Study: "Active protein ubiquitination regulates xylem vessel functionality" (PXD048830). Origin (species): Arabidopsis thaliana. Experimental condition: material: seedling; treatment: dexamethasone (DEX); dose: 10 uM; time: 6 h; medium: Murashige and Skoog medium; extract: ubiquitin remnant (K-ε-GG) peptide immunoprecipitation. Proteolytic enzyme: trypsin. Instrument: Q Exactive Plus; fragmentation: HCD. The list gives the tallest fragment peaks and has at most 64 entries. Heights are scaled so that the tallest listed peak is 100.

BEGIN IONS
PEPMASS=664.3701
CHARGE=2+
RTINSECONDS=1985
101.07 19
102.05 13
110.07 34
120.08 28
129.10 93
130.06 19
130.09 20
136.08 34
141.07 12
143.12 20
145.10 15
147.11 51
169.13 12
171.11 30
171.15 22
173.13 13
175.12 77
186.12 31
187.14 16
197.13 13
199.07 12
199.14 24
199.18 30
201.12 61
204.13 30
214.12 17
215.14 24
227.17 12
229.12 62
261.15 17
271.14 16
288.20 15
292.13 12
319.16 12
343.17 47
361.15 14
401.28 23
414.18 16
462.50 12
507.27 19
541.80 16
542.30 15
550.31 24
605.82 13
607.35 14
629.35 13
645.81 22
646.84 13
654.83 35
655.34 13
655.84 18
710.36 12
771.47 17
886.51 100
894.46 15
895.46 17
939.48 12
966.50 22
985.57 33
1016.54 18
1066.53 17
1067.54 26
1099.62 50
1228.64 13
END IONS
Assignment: VENVDQK[GG]LLR, secure
Modifications: a diglycine remnant of ubiquitin on K7
Chemical formula: C56H98N18O19
Precursor error: +0.1 ppm
Explained intensity: 38%
Precursor neutral mass: 1326.726 Da
Matched peaks: 175.12 y1; 288.20 y2; 401.28 y3; 771.47 y5; 886.51 y6; 985.57 y7; 1099.62 y8; 550.31 y8^2; 1228.64 y9; 229.12 b2; 343.17 b3; 541.80 y8-17^2; 605.82 y9-18^2; 201.12 a2; 655.84 precursor-17^2; 101.07 imm. Q; 102.05 imm. E